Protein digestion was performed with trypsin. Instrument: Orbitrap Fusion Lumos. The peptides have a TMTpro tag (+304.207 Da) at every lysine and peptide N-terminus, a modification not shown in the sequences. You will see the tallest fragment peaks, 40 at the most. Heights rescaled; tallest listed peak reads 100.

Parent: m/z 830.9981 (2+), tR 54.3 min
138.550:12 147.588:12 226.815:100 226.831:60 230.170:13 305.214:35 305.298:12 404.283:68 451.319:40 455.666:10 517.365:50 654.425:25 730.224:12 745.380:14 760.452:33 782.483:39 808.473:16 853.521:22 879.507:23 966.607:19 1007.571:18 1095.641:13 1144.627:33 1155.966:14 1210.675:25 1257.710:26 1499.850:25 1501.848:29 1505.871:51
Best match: VIHQALEDK
Match confidence: secure
Mass error: +0.7 ppm
Bonds covered: 8 of 8
Measured neutral mass: 1659.982 Da
Order not fixed by the main ion series: none
Peaks accounted for: 305.21 [whole tag], 404.28 [b1], 451.32 [y1], 517.37 [b2], 654.43 [b3], 782.48 [b4], 808.47 [y4], 853.52 [b5], 879.51 [y5], 966.61 [b6], 1007.57 [y6], 1095.64 [b7], 1144.63 [y7], 1210.68 [b8], 1257.71 [y8]